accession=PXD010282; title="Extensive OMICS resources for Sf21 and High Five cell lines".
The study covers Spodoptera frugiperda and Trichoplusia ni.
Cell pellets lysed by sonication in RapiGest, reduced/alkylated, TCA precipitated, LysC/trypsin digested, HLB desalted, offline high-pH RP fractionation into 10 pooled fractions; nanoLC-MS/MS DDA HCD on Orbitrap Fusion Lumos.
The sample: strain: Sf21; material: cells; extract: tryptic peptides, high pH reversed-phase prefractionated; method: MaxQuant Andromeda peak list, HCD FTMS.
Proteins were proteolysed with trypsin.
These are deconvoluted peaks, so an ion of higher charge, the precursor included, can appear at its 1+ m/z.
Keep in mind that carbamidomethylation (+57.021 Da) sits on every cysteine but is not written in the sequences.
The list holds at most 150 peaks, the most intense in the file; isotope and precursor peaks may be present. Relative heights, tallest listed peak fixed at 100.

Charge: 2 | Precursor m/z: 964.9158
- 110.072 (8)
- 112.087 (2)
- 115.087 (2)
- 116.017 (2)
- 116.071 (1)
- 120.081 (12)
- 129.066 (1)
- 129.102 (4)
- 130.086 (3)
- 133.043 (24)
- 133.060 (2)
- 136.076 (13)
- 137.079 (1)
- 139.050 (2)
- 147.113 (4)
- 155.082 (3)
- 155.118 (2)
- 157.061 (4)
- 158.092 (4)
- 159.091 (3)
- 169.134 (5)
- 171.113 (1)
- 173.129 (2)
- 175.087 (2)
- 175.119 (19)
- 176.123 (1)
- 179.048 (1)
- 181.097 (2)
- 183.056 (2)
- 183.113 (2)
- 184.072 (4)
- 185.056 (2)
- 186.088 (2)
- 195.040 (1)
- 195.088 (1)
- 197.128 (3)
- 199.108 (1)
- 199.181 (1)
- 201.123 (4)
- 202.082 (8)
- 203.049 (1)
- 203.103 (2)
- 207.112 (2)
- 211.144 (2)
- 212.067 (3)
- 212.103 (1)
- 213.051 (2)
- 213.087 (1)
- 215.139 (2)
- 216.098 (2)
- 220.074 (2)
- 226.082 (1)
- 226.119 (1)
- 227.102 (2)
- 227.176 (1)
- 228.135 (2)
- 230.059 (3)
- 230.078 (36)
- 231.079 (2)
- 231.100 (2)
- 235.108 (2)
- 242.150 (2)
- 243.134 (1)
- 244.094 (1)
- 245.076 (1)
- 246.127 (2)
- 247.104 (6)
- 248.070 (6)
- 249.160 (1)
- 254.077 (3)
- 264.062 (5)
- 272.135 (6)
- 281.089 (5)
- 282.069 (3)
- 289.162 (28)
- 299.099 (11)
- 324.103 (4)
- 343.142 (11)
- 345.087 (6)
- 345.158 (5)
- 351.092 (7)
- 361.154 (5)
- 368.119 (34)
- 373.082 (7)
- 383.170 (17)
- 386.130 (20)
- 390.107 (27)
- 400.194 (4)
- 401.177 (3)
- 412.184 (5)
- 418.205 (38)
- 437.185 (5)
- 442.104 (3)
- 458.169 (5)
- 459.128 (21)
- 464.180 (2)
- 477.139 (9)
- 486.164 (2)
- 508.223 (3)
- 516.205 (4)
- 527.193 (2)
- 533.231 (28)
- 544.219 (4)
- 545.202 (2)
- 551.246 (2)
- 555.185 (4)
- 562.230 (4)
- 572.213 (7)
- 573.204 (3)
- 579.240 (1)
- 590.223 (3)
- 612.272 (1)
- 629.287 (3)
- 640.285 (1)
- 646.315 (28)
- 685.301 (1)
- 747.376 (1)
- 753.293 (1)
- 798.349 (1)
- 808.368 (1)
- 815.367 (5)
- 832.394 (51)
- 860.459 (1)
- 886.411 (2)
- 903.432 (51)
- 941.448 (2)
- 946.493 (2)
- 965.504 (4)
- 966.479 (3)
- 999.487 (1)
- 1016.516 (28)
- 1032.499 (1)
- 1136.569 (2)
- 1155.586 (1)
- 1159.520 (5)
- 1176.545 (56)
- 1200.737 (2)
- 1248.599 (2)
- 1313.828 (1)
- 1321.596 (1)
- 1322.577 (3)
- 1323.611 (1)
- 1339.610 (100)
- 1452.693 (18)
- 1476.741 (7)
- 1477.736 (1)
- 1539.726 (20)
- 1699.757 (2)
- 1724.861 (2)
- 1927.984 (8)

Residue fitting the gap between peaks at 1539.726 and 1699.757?
A difference of 160.031 is observed; it matches cysteine (C) with carbamidomethylation, residue mass 160.031.

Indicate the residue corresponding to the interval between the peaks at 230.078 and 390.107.
Taking the difference yields 160.029, in agreement with cysteine (C) with carbamidomethylation, residue mass 160.031.

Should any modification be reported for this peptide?
No, there is none to report.

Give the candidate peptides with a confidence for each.
NDCSIYCLAWLDENR, 99%

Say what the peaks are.
y1 (175.12), y2 (289.16), y3 (418.21), y4 (533.23), y5 (646.32), y6 (832.39), y7 (903.43), y8 (1016.52), y9 (1176.55), y10 (1339.61), y11 (1452.69), y12 (1539.73), y13 (1699.76), b2 (230.08), b3 (390.11), b4 (477.14), b5 (590.22), b6 (753.29), y1-NH3 (158.09), y2-NH3 (272.14), y3-H2O (400.19), y3-NH3 (401.18), y4-NH3 (516.21), y5-NH3 (629.29), y6-NH3 (815.37), y7-NH3 (886.41), y8-NH3 (999.49), y9-NH3 (1159.52), y10-H2O (1321.60), y10-NH3 (1322.58), b2-H2O (212.07), b2-NH3 (213.05), b3-NH3 (373.08), b4-H2O (459.13), b5-H2O (572.21), a2 (202.08), a5 (562.23), internal-SI-CO (173.13), internal-SI-H2O (183.11), internal-SI (201.12), internal-EN-CO (216.10), internal-CS-CO (220.07), internal-EN-H2O (226.08), internal-CS-H2O (230.06), internal-EN (244.09), internal-DE (245.08), internal-CS (248.07), internal-YC (324.10), internal-CSI-H2O (343.14), internal-CLA (345.16), internal-CSI (361.15), internal-IYC (437.19), internal-YCLA (508.22), R-NH3 immonium (112.09), C(cam) immonium (133.04), Y immonium (136.08), W immonium (159.09), Y immonium isotope (137.08), y1 isotope (176.12), b2 isotope (231.08)

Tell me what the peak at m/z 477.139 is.
Peak m/z 477.139 -> b4: the first 4 residues (NDCS), charge 1+.

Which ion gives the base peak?
The annotation at m/z 1339.610 is y10, which stands for the last 10 residues (YCLAWLDENR), charge 1+.